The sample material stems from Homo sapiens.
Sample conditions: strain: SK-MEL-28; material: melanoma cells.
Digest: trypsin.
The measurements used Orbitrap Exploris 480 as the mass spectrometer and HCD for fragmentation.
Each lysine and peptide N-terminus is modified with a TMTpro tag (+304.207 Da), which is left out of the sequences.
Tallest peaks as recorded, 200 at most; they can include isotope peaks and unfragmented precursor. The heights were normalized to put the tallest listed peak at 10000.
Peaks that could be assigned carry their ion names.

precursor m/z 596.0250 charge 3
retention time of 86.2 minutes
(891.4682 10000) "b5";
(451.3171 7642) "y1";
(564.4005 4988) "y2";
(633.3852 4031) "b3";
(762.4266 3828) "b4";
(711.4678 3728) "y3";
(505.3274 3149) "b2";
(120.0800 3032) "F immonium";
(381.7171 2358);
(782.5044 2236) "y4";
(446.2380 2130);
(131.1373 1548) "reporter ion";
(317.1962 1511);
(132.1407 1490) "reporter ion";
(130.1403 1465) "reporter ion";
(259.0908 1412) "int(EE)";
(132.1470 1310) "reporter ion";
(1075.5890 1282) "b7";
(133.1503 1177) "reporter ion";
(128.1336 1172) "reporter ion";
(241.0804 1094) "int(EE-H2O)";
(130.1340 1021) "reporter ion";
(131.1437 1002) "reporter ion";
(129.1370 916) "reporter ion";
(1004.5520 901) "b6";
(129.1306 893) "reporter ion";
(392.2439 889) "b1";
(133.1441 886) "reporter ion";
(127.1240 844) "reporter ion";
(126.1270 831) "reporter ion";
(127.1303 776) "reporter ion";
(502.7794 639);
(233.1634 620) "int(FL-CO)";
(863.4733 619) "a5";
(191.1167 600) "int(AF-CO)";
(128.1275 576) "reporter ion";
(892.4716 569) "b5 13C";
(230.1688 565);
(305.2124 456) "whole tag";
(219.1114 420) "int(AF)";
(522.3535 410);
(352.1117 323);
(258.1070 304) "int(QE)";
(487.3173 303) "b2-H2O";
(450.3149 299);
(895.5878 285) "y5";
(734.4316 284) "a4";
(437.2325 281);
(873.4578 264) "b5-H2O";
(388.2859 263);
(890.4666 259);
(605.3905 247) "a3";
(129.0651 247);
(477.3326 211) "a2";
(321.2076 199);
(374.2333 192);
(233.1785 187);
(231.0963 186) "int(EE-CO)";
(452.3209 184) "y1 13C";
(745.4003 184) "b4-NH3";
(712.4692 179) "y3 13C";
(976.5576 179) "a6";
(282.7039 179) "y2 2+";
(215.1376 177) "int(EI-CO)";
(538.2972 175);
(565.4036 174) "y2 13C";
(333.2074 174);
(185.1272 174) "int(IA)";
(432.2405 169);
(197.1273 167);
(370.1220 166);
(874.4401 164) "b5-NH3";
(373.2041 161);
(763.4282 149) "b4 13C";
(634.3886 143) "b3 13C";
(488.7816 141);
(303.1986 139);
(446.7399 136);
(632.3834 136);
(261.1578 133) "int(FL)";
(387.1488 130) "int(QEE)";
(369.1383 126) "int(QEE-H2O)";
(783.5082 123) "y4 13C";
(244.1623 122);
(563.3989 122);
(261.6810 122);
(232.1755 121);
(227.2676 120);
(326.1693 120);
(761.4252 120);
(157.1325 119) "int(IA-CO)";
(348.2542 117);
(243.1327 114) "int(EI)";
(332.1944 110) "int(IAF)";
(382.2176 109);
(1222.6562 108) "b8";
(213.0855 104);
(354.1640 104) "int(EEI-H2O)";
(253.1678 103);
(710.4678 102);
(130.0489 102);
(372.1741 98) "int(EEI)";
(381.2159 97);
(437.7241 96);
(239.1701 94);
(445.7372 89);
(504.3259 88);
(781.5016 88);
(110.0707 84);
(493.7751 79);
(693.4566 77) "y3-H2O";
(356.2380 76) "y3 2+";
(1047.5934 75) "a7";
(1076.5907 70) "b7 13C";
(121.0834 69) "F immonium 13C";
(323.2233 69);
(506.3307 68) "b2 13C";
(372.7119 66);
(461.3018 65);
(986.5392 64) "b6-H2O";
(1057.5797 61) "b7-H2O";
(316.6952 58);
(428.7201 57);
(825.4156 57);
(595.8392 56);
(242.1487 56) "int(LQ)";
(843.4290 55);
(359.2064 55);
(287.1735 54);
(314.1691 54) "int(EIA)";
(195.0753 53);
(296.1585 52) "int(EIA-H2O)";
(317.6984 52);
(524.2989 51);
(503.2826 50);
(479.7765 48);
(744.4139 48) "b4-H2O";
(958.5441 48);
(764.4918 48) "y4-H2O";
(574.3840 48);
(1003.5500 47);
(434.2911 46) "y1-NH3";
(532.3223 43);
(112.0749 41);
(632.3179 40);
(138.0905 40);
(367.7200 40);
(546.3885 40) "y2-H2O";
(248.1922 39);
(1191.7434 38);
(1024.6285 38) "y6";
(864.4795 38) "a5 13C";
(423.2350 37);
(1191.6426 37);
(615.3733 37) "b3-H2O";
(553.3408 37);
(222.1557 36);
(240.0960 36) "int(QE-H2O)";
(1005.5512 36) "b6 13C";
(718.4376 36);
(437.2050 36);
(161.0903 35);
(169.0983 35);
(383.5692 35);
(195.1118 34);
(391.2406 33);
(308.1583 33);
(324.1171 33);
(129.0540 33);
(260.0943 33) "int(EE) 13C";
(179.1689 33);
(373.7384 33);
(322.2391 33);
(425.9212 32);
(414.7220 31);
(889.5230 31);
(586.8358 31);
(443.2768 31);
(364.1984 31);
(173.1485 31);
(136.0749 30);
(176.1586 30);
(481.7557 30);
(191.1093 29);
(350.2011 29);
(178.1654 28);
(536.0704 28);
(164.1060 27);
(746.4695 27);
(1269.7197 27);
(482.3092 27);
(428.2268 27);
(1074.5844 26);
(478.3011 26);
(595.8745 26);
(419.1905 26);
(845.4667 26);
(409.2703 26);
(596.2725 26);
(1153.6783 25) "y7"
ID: SLQEEIAFLK - very high
Formula: C70[13C]14H138N14[15N]4O23 | Calculated monoisotopic mass: 1785.0533 Da | Error: -0.1 ppm | Matched intensity: 82% | Bonds covered: 9 of 9 | Protein: Vimentin (VIM, P08670) | Residues: 226-235 | Protein's organism: Homo sapiens | Order not shown by the fragments: none